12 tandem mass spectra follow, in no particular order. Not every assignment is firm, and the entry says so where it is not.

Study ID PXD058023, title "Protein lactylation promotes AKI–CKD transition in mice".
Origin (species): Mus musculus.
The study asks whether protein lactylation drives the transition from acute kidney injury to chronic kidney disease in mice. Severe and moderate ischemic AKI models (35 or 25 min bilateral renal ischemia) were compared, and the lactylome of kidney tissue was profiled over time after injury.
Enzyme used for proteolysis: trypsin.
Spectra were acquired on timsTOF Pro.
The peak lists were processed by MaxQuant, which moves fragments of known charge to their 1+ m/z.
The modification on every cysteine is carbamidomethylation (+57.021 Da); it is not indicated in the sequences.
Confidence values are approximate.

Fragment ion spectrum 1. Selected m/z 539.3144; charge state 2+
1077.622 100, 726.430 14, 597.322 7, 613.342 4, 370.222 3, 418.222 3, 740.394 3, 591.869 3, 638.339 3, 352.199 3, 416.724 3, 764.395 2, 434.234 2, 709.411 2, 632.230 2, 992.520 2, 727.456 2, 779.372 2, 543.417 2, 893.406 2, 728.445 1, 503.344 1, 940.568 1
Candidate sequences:
- HK[hydroxyisobutyryl]IMLPPR, 40%
Fragment assignments: {"b2": 352.199, "y5": 613.342, "b5": 709.411, "y6": 726.430, "y7": 940.568, "precursor": 1077.622}

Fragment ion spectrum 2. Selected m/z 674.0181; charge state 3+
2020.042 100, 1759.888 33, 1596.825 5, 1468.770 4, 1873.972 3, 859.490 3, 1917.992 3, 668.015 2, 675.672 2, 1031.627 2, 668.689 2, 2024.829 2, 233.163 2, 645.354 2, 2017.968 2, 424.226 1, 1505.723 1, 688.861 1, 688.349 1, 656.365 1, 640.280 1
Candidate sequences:
- FLYQLHETEK[hydroxyisobutyryl]EDLIR, 40%
Fragment assignments: {"a2": 233.163, "b3": 424.226, "y5": 645.354, "precursor-H2O^3+": 668.015, "b10^2+": 688.349, "y6": 859.490, "y11": 1468.770, "y12": 1596.825, "y13": 1759.888, "precursor": 2020.042}

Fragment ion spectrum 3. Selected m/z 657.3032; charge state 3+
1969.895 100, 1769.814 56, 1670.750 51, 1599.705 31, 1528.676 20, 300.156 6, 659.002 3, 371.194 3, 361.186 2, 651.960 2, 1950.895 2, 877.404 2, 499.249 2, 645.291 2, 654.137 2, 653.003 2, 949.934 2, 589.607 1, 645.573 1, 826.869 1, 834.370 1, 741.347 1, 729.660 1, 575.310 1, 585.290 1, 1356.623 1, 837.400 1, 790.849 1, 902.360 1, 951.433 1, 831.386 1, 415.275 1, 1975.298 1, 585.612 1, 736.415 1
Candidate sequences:
- AEVAAGDHPTDAEMK[hydroxyisobutyryl]GER, 85%
Mods: hydroxyisobutyrylation on K15; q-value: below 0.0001
Fragment assignments: {"b3": 300.156, "y3": 361.186, "b4": 371.194, "b6": 499.249, "y4": 575.310, "y15-H2O^2+": 826.869, "y17^2+": 949.934, "y11": 1356.623, "y13": 1528.676, "y14": 1599.705, "y15": 1670.750, "y16": 1769.814, "precursor": 1969.895}

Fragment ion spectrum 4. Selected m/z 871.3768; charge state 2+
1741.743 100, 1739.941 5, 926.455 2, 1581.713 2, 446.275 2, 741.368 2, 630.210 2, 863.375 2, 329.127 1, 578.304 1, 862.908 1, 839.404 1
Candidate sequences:
- CPAGEDWWYMGK[hydroxyisobutyryl]R, 40%
Fragment assignments: {"b3": 329.127, "y3": 446.275, "y6": 926.455, "y12": 1581.713, "precursor": 1741.743}

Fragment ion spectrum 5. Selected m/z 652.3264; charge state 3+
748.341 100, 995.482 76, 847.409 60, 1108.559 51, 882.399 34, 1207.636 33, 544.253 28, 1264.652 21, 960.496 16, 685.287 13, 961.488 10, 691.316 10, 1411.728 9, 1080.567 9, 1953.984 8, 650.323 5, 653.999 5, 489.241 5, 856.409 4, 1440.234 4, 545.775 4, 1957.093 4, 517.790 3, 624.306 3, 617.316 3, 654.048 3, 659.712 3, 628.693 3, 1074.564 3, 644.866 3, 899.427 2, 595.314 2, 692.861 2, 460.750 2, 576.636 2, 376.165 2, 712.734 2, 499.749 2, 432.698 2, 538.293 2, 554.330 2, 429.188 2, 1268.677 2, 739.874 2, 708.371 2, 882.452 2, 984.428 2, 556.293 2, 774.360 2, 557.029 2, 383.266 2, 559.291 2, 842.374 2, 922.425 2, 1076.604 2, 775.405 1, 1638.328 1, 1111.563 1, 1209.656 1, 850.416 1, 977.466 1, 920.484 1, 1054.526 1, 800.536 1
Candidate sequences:
- DHGAASEK[hydroxyisobutyryl]LIVGFPAYGH, 40%
Fragment assignments: {"y3": 376.165, "internal LIVG": 383.266, "y4-H2O": 429.188, "b8-H2O^2+": 432.698, "b9-H2O^2+": 489.241, "y5": 544.253, "b10-H2O^2+": 545.775, "b11-H2O^2+": 595.314, "b12-NH3^2+": 624.306, "y6": 691.316, "y7": 748.341, "y8": 847.409, "b8": 882.399, "y17^2+": 920.484, "y9": 960.496, "b9-H2O": 977.466, "b9": 995.482, "a10": 1080.567, "b10": 1108.559, "b11": 1207.636, "b12": 1264.652, "b13": 1411.728}

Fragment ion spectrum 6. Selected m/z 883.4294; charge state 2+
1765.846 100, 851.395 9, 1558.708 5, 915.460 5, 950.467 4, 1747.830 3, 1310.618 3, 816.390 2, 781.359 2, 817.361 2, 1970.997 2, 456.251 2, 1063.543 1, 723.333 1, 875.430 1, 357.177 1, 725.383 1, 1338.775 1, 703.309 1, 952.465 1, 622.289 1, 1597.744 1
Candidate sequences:
- LGGEVSCLVAGTK[Lactyl]CDK, 40%
Fragment assignments: {"b4": 357.177, "b5": 456.251, "y4": 622.289, "b7": 703.309, "y5": 723.333, "b8": 816.390, "y7": 851.395, "b9": 915.460, "y8": 950.467, "y9": 1063.543, "y11": 1310.618, "precursor": 1765.846}

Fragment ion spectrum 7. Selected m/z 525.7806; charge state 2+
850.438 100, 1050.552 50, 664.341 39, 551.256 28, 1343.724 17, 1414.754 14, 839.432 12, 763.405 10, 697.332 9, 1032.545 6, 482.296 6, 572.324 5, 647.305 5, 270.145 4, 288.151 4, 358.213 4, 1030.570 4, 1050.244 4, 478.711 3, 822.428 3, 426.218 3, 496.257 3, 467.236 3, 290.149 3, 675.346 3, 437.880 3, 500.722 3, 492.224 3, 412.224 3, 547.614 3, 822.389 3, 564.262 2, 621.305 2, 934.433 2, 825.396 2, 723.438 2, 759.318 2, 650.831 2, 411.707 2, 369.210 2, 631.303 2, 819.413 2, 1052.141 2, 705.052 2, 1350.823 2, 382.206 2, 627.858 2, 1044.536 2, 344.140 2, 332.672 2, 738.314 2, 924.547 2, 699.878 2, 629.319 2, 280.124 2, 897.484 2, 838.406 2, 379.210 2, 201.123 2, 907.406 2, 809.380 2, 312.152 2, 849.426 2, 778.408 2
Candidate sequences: unknown

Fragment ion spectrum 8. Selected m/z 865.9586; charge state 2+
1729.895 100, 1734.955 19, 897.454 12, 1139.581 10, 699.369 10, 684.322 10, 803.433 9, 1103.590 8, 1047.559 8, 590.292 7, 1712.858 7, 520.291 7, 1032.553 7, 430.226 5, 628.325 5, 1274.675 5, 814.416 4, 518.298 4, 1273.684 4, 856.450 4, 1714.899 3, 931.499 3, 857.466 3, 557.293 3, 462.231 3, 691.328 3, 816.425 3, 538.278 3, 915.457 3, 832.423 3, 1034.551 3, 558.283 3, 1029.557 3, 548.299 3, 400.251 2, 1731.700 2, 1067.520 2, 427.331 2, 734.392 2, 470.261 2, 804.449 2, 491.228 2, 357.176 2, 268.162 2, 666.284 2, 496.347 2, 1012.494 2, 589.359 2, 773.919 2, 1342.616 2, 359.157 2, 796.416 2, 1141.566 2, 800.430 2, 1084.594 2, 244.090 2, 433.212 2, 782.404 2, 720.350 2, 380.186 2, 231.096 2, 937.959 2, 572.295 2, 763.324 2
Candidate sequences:
- TENIVAATQWVK[hydroxyisobutyryl]ER, 90%
Mods: hydroxyisobutyrylation on K12; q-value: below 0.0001
Fragment assignments: {"b2": 231.096, "y3": 518.298, "b5": 557.293, "b6": 628.325, "b7": 699.369, "b8-H2O": 782.404, "b8": 800.430, "y5": 803.433, "y6": 931.499, "y7": 1032.553, "y8": 1103.590, "y10": 1273.684}

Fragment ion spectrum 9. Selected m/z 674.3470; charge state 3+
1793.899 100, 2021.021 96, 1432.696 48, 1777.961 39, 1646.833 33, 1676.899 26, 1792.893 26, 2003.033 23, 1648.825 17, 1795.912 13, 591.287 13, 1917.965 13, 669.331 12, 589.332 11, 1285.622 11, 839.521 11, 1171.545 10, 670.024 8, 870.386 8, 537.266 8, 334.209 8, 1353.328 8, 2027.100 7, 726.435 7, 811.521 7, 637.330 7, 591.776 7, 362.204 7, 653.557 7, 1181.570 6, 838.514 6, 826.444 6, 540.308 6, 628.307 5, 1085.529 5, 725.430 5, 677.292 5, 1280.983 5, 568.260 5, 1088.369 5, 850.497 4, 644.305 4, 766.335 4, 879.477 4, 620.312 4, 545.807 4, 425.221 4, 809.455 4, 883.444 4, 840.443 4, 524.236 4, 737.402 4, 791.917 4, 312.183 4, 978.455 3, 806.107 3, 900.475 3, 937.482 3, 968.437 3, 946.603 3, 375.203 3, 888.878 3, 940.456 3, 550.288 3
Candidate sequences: unassigned

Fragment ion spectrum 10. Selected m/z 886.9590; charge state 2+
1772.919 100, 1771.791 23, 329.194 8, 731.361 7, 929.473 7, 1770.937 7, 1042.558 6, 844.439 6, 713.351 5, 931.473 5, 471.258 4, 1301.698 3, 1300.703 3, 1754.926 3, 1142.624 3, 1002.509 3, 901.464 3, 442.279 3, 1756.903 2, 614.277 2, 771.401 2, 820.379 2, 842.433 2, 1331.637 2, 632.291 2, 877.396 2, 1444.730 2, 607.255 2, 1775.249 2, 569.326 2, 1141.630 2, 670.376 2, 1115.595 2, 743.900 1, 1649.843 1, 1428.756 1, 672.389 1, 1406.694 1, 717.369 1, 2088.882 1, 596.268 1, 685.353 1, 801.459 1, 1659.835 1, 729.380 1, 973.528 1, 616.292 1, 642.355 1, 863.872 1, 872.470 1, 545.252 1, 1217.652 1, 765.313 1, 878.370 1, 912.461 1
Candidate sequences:
- LSESGAIK[hydroxyisobutyryl]TALEENPK, 40%
Fragment assignments: {"b6": 545.252, "y5": 616.292, "y6": 729.380, "b8": 872.470, "y8": 901.464, "b9": 973.528, "y9": 1115.595, "y15": 1659.835, "precursor": 1772.919}

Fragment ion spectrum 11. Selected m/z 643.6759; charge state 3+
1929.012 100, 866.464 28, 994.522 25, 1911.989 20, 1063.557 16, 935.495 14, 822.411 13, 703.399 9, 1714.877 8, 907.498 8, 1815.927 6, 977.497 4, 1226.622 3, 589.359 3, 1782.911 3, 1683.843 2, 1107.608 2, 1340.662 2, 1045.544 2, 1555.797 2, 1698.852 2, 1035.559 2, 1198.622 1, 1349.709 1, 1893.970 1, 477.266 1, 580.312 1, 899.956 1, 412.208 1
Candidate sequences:
- LTDIHGNALQYNK[hydroxyisobutyryl]EVK, 90%
Mods: hydroxyisobutyrylation on K13; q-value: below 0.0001
Fragment assignments: {"b5": 580.312, "y4": 589.359, "y5": 703.399, "b8": 822.411, "y6": 866.464, "y15-NH3^2+": 899.956, "a9": 907.498, "b9": 935.495, "y7-NH3": 977.497, "y7": 994.522, "a10": 1035.559, "b10-H2O": 1045.544, "b10": 1063.557, "y8": 1107.608, "a11": 1198.622, "b11": 1226.622, "b12": 1340.662, "y11": 1349.709, "b14": 1683.843, "y14": 1714.877, "b15": 1782.911, "y15": 1815.927, "precursor": 1929.012}

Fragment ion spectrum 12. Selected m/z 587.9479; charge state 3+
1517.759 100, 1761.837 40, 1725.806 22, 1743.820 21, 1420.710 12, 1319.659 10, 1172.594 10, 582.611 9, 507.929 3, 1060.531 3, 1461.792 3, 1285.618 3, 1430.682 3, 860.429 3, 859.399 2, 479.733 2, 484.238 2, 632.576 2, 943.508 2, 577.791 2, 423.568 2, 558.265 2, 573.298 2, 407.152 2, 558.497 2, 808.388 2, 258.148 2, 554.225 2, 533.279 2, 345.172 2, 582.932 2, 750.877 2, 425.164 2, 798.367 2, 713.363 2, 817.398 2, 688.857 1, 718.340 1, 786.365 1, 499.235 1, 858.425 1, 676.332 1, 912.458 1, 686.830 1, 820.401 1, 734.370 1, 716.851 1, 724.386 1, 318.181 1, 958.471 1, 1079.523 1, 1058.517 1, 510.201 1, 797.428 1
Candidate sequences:
- EDPTFK[hydroxyisobutyryl]VHFDPESK, 40%
Fragment assignments: {"y3-H2O": 345.172, "b4-H2O": 425.164, "y8^2+": 479.733, "y9-H2O^2+": 577.791, "y12-NH3^2+": 750.877, "b6-H2O": 786.365, "y13-NH3^2+": 808.388, "y7": 859.399, "y8": 958.471, "y9": 1172.594, "y10": 1319.659, "y11": 1420.710, "y12": 1517.759, "precursor": 1761.837}